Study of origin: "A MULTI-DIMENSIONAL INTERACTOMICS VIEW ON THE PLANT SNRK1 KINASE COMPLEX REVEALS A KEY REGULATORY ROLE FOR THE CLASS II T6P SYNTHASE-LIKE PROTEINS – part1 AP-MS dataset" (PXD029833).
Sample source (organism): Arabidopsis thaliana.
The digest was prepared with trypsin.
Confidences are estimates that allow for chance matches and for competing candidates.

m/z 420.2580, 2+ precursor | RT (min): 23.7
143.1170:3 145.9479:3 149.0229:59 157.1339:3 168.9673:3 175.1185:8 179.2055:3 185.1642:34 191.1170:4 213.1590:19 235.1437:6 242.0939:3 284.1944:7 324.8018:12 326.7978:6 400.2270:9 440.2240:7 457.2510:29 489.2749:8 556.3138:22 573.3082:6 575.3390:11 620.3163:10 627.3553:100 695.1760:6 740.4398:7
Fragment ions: 175.1185 y1 +R, 400.2270 y4 +PGA, 457.2510 y5 +G, 556.3138 y6 +V, 627.3553 y7 +A, 740.4398 y8 +I, 213.1590 b2 +VI, 284.1944 b3 +A, 440.2240 y5-NH3, 185.1642 a2
Sequences that fit: {"VIAVGPGAR": "99%"}
PTMs: none
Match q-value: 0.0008
Order not fixed by the main ion series: P6-A8